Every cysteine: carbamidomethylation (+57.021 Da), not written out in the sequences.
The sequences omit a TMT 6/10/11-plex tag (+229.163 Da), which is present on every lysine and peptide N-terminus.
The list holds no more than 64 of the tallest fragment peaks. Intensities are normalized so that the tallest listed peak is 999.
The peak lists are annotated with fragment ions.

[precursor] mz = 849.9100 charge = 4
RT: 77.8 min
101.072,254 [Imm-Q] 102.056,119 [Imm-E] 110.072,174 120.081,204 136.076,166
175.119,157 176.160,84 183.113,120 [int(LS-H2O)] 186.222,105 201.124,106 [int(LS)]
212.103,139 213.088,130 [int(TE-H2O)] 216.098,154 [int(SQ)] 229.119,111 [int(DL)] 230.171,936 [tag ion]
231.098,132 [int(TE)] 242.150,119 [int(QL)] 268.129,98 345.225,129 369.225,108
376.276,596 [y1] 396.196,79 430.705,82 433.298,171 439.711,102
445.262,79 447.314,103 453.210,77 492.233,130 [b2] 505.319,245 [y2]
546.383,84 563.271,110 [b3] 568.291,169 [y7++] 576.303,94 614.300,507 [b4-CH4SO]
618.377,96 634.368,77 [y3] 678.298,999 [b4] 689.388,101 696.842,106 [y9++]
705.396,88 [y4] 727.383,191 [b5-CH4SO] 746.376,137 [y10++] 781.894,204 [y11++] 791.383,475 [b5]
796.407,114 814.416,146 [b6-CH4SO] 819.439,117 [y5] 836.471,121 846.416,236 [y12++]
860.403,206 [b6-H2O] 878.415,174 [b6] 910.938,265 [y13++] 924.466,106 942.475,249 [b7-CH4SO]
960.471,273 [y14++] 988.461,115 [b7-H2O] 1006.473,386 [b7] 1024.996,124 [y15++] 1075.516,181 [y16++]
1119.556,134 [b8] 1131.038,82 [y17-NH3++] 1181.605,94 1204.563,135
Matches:
1) M[+15.9949]DADLSQLQTEVEEAVQECRNAEEK | 90%
Modified residues: oxidation on M1; Elemental formula: C133[13C]8H232N36[15N]2O54S2; Calculated monoisotopic mass: 3395.6227 Da; Mass error: -3.5 ppm; Protein match: Myosin-7 (Myh7, Q91Z83); Protein's organism: Mus musculus; Measured neutral mass: 3395.611 Da

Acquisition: Species: Mus musculus. The sample: material: skeletal muscle. Digested with trypsin. Instrument used: Q Exactive HF.